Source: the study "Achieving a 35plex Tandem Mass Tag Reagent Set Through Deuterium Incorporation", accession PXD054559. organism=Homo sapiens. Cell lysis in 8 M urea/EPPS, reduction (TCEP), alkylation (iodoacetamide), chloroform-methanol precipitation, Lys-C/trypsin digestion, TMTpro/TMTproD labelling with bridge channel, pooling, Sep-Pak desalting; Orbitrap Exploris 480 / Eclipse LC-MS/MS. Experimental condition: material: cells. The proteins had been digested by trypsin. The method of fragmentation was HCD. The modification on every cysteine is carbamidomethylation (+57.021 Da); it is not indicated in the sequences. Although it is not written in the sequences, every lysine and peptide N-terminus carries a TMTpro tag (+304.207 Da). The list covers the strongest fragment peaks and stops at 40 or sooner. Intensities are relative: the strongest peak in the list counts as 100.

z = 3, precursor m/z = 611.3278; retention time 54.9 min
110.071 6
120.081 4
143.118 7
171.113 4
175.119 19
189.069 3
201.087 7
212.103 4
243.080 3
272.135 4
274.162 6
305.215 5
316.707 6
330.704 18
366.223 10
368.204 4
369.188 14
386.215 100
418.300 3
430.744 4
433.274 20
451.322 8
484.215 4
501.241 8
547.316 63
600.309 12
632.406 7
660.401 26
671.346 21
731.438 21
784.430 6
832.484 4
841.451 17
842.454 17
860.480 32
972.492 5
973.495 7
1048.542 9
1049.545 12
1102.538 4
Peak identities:
y1 175.119
y3 386.215
y4 501.241
y5 600.309
y6 671.346
y7 784.430
y8 841.451
y9 972.492
b1 433.274
b2 547.316
b3 660.401
b4 731.438
b5 860.480
b7 1048.542
y2-NH3 272.135
y3-H2O 368.204
y3-NH3 369.188
y4-NH3 484.215
a3 632.406
a5 832.484
int. GL-CO 143.118
int. GL 171.113
int. MG 189.069
int. AE 201.087
int. PN 212.103
cleaved tag 305.215
y8 13C 842.454
b7 13C 1049.545
Possible peptides:
- QNLAEMGLAVDPNR 99%
Theoretical neutral mass: 1830.9583 Da; Mass error: +1.8 ppm; Matched intensity: 85%; Bonds covered: 12 of 13; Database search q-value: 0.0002; Source protein: Nucleolar protein 16 (NOP16, Q9Y3C1); Residues: 51-64; Observed mass: 1830.962 Da; Residues whose order the peaks leave open: P12-N13